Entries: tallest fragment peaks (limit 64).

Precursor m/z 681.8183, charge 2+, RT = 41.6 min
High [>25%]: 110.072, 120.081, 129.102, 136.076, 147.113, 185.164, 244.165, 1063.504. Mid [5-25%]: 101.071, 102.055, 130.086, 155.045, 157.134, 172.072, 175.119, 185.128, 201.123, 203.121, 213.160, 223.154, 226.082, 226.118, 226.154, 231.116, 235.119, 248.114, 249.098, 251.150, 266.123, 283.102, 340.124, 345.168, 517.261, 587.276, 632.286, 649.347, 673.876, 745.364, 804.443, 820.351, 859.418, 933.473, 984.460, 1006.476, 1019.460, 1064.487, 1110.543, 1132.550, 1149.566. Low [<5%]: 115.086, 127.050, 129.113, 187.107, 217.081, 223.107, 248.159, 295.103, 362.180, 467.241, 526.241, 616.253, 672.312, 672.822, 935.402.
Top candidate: GNQGFNLDSADPK [near certain]
Monoisotopic mass: 1361.6212 Da
Intensity explained: 45%
Cleavages seen: 8 of 12
Neutral mass: 1361.622 Da
Peak labels: 147.113 y1; 244.165 y2; 517.261 y5; 632.286 y6; 859.418 y8; 1006.476 y9; 1063.504 y10; 172.072 b2; 129.102 y1-H2O; 130.086 y1-NH3; 226.154 y2-H2O; 587.276 y11-H2O²⁺; 155.045 b2-NH3; 283.102 b3-NH3; 340.124 b4-NH3; 101.071 immonium Q; 120.081 immonium F

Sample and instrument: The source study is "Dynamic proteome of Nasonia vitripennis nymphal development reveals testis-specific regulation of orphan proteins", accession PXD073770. This sample is of Nasonia vitripennis origin. The enzyme used for digestion was trypsin. The instrument was Q Exactive HF.